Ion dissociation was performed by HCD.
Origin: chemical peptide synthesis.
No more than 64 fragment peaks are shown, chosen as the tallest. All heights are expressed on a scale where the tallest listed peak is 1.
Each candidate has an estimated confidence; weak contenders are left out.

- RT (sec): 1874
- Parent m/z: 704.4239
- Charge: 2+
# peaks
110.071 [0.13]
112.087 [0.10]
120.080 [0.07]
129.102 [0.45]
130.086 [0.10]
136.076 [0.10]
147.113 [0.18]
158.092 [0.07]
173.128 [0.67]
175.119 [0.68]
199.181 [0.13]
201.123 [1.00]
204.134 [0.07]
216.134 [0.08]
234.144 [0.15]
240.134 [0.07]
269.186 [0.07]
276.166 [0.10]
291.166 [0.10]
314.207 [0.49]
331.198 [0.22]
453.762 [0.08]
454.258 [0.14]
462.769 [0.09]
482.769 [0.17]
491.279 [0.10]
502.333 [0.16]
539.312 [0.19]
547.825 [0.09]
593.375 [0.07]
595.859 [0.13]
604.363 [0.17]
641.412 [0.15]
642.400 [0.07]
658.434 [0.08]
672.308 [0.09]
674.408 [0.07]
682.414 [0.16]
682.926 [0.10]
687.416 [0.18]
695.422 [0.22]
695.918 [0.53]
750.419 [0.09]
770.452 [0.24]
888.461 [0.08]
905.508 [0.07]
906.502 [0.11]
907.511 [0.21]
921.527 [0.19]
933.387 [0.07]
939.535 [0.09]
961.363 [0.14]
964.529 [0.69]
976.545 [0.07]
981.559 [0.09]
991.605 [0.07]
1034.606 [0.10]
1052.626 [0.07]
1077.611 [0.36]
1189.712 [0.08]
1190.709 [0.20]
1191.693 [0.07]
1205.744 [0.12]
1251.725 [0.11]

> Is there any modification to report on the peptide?
Modifications to report: none.

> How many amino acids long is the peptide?
Number of residues: 12.

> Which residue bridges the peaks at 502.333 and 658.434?
Observed 156.101, residue mass 156.101, matched to arginine (R).

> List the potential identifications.
SLLLGHERILTR
P(correct): 99%
Close rivals: -

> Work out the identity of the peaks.
201.123 is b2; 964.529 is y8-NH3; 175.119 is y1; 173.128 is a2; 695.918 is precursor-NH3^2; 314.207 is b3; 1077.611 is y9-NH3; 770.452 is y6-NH3; 695.422 is precursor-H2O^2; 907.511 is y7-NH3; 1190.709 is y10-NH3; 539.312 is y9-NH3^2; 482.769 is y8-NH3^2; 604.363 is y10^2; 502.333 is y4; 641.412 is y5-NH3; 454.258 is y7-NH3^2; 595.859 is y10-NH3^2; 110.071 is imm H; 906.502 is b8; 276.166 is y2; 112.087 is imm R-NH3; 491.279 is y8^2; 547.825 is y9^2; 462.769 is y7^2; 981.559 is y8; 750.419 is b7; 453.762 is b8^2; 658.434 is y5; 1189.712 is y10-H2O; 158.092 is y1-NH3